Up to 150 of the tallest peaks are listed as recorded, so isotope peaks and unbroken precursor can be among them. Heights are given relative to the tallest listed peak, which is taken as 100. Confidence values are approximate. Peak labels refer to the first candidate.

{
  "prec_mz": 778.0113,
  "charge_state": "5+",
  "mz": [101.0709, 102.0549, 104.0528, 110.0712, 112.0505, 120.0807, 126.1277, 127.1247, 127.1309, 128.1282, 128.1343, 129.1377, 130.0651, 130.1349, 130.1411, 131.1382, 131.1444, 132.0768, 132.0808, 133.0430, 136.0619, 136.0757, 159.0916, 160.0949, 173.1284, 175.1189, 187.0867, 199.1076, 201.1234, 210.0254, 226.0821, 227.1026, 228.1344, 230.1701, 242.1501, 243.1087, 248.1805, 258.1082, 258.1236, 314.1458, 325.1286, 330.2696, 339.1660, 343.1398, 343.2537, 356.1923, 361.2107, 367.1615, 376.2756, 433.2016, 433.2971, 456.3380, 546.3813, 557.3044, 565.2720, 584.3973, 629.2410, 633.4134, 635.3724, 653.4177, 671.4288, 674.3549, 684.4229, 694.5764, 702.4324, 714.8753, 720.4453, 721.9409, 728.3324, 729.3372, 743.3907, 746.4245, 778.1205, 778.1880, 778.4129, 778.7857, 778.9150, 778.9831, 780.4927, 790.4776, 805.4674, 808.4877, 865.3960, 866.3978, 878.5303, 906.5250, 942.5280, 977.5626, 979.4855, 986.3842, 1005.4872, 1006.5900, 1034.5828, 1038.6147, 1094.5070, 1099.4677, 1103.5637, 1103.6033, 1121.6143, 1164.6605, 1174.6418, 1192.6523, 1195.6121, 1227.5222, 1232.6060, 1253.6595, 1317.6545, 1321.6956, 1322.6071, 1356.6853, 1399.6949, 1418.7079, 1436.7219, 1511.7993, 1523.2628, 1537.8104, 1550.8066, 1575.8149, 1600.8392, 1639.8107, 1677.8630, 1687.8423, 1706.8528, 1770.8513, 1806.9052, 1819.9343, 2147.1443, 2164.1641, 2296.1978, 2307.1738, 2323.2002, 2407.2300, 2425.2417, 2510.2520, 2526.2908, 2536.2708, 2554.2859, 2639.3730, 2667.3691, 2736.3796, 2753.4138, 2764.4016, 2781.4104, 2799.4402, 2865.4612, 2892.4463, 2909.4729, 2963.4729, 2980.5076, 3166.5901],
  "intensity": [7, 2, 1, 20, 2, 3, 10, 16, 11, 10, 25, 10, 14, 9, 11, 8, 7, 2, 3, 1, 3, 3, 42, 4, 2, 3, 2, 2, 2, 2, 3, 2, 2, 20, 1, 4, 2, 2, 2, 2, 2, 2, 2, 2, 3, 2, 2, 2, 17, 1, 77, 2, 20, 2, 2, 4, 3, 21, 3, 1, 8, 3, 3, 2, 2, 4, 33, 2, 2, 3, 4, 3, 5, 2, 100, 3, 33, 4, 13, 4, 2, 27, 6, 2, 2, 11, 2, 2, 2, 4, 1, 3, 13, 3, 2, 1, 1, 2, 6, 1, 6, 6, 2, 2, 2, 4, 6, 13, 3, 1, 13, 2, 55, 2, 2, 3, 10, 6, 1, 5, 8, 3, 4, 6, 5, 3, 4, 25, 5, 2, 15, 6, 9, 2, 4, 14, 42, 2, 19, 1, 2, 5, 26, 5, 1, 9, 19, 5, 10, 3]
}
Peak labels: 376.2756 y1; 433.2971 y2; 546.3813 y3; 633.4134 y4; 720.4453 y5; 906.5250 y6; 977.5626 y7; 343.2537 b1; 456.3380 b2; 584.3973 b3; 671.4288 b4; 808.4877 b5; 1034.5828 b7; 1121.6143 b8; 1192.6523 b9; 1321.6956 b10; 1436.7219 b11; 1677.8630 b13; 1806.9052 b14; 2164.1641 b15; 2425.2417 b17; 2554.2859 b18; 2667.3691 b19; 2781.4104 b20; 2909.4729 b21; 2980.5076 b22; 3166.5901 b23; 702.4324 y5-H2O; 1706.8528 y26-H2O++; 653.4177 b4-H2O; 790.4776 b5-H2O; 1103.6033 b8-H2O; 1174.6418 b9-H2O; 1418.7079 b11-H2O; 2147.1443 b15-NH3; 2307.1738 b16-NH3; 2407.2300 b17-H2O; 2536.2708 b18-H2O; 2764.4016 b20-NH3; 2892.4463 b21-NH3; 2963.4729 b22-NH3; 780.4927 a5; 1006.5900 a7; 1164.6605 a9; 2526.2908 a18; 2639.3730 a19; 2753.4138 a20; 173.1284 int(SL-CO); 199.1076 int(PE-CO); 201.1234 int(SL); 227.1026 int(PE); 228.1344 int(LN); 242.1501 int(IQ); 243.1087 int(NQ); 258.1082 int(QE); 258.1236 int(AW); 314.1458 int(NQA); 356.1923 int(LNQ); 629.2410 int(PESAED); 101.0709 immonium Q; 102.0549 immonium E; 110.0712 immonium H; 133.0430 immonium C(cam); 159.0916 immonium W; 230.1701 cleaved tag; 126.1277 reporter; 127.1247 reporter; 127.1309 reporter; 128.1282 reporter; 128.1343 reporter; 129.1377 reporter; 130.1349 reporter; 130.1411 reporter; 131.1382 reporter; 131.1444 reporter; 160.0949 immonium W isotope
Putative peptide: [TMT6plex]-LIQSHPESAEDLQEK[TMT6plex]C[Carbamidomethyl]TELNQAWSSLGK[TMT6plex]
Match probability: 99%
Calculated mass: 3885.0187 Da
Cleavages seen: 24 of 27
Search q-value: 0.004
Protein's organism: Homo sapiens
Order not shown by the fragments: P6-E7, L12-Q13, C16-T17

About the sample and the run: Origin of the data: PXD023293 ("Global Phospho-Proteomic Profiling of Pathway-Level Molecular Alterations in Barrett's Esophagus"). Source species: Homo sapiens. Experimental condition: material: esophageal biopsy; multiplexed: Barrett's esophagus, paired adjacent normal and non-Barrett's control biopsies. Proteolysis was carried out with trypsin. MS/MS acquired on Q Exactive HF-X. Fragment m/z values are singly charged equivalents where a charge could be assigned, and as recorded otherwise.